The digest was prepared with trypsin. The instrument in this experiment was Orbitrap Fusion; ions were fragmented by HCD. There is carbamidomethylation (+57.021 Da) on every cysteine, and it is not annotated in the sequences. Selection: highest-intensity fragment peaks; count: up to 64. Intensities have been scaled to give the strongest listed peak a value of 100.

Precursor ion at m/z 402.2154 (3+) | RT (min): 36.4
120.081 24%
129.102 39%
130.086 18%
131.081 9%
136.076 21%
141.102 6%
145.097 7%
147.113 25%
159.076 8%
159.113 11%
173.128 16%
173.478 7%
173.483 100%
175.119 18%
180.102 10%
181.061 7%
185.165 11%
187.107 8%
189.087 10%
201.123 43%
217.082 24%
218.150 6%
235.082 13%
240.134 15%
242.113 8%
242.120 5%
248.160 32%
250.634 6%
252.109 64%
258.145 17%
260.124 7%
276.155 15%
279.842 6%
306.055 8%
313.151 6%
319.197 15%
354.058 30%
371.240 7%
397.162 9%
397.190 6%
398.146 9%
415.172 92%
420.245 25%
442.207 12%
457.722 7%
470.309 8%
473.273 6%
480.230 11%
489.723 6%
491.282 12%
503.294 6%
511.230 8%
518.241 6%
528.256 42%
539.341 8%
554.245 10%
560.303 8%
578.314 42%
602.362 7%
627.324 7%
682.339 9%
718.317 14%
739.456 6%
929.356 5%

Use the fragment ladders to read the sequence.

The neutral mass of the precursor (m/z 402.2154, 3+) is 1203.624 Da.

The y-ion series, read from the C-terminus, with a start of 19.018 (water plus a proton):
y1 147.113: +128.095 = K
y2 248.160: +101.047 = T
y3 319.197: +71.037 = A
y4 420.245: +101.048 = T
y5 491.282: +71.037 = A
y6 578.314: +87.032 = S
The gap from the last y ion to the whole peptide (MH+) is 626.32, which corresponds to a stretch that the mass alone does not identify

Reading from the N-terminal end, the b series starts at a proton (1.007):
b2 252.109: +251.102 = a mass that would fit H + N
b3 415.172: +163.063 = Y
b4 528.256: +113.084 = L/I
b5 627.324: +99.068 = V

The steps fix (251.102 Da)YLVSATATK, where a mass stands for residues that they leave open. I and L are not distinguished.

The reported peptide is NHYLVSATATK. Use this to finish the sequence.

Gap 251.102 -> NH (251.102)
Total: 1203.625 Da calculated, 1203.624 Da from the precursor.

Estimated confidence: 99%
Peak annotations: 415.17 b3, 252.11 b2, 578.31 y6, 528.26 b4, 129.10 y1-H2O, 248.16 y2, 147.11 y1, 420.25 y4, 136.08 imm(Y), 130.09 y1-NH3, 258.15 VSA internal, 240.13 VSA-H2O internal, 319.20 y3, 235.08 b2-NH3, 491.28 y5, 159.11 VS-CO internal, 398.15 b3-NH3, 131.08 SA-CO internal, 397.16 b3-H2O, 511.23 b4-NH3, 560.30 y6-H2O, 159.08 SA internal, 242.11 SAT-H2O internal, 187.11 VS internal, 627.32 b5, 260.12 SAT internal, 473.27 y5-H2O